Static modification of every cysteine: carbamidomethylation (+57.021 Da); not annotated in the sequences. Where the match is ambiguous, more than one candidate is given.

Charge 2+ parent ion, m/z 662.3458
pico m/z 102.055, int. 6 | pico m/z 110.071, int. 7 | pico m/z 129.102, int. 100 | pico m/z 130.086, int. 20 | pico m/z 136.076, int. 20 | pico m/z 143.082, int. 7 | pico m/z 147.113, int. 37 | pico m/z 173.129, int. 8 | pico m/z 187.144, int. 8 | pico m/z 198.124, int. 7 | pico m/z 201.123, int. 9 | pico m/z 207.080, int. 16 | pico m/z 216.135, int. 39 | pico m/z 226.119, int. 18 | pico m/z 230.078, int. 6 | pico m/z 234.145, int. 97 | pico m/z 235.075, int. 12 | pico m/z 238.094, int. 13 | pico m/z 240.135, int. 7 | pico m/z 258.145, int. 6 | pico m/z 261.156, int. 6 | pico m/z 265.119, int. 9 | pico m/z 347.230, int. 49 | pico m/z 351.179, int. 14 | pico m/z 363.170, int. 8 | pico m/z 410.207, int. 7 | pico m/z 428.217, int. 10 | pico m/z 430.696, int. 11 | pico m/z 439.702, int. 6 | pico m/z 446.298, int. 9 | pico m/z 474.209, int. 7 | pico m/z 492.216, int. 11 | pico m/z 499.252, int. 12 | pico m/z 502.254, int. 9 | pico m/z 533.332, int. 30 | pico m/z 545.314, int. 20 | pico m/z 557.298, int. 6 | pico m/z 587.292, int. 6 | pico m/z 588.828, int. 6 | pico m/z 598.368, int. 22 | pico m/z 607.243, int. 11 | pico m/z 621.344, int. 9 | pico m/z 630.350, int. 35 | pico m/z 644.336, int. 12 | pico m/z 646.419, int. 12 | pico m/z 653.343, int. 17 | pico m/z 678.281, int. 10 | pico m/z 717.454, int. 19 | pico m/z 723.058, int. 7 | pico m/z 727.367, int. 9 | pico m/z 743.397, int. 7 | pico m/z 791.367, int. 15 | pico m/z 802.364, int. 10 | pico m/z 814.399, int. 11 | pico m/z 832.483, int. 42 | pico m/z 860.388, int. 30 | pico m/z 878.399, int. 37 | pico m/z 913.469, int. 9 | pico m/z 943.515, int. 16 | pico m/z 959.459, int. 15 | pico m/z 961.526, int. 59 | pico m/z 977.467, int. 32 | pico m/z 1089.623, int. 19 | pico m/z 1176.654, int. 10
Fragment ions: y1 at 147.113, y2 at 234.145, y3 at 347.230, y4 at 446.298, y5 at 533.332, y6 at 646.419, y7 at 717.454, y8 at 832.483, y9 at 961.526, y10 at 1089.623, y10(2+) at 545.314, y11 at 1176.654, y11(2+) at 588.828, b2 at 235.075, b3 at 363.170, b4 at 492.216, b5 at 607.243, b6 at 678.281, b7 at 791.367, b8 at 878.399, b8(2+) at 439.702, b9 at 977.467, y1-H2O at 129.102, y1-NH3 at 130.086, y2-H2O at 216.135, y9-H2O at 943.515, b4-CH4SO at 428.217, b4-H2O at 474.209, b7-CH4SO at 727.367, b8-CH4SO at 814.399, b8-H2O at 860.388, b8-H2O(2+) at 430.696, b9-CH4SO at 913.469, b9-H2O at 959.459, a2 at 207.080, precursor-CH4SO(2+) at 630.350, precursor-H2O(2+) at 653.343, internal-LS-CO at 173.129, internal-LS at 201.123, internal-KE-H2O at 240.135, internal-KE at 258.145, imm E at 102.055
Proposed peptides: {"M[Oxidation]SKEDALSVLSK": "99%"}
PTMs: oxidation on M1
Monoisotopic mass: 1322.6752 Da
Error: +1.4 ppm
Intensity explained: 81%
Bonds covered: 11 of 11
Observed mass: 1322.677 Da

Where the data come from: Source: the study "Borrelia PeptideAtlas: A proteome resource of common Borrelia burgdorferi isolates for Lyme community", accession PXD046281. Taxonomy: Borreliella burgdorferi. Recorded for this sample: run type: fraction series; strain: B31-5A4; extract: total proteome, high pH reversed-phase fractionation; fraction: fraction 4.